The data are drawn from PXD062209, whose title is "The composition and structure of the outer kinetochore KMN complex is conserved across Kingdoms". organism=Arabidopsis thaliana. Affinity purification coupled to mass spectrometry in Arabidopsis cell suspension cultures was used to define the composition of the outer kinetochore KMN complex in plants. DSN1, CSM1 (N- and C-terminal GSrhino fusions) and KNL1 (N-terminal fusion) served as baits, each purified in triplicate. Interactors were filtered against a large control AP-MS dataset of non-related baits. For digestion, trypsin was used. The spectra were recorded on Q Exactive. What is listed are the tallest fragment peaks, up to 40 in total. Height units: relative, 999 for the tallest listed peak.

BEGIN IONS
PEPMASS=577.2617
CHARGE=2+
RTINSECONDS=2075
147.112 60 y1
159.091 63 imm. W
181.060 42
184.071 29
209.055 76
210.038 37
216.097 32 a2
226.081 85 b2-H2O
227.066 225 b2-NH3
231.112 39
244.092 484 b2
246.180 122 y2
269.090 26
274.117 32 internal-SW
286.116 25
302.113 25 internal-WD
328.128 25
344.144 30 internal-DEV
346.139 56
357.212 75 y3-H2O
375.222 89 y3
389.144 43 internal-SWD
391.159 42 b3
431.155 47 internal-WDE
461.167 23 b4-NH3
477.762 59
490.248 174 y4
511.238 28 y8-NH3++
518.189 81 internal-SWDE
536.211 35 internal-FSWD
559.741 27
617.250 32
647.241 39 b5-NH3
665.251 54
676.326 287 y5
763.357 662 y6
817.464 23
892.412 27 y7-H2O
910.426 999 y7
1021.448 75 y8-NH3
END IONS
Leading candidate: DQFSWDEVK
How sure: 99%
Chemical formula: C52H72N12O18 | Calculated monoisotopic mass: 1152.5088 Da | Error: +0.1 ppm | Share of listed intensity explained: 88% | Order taken from the database: D1-Q2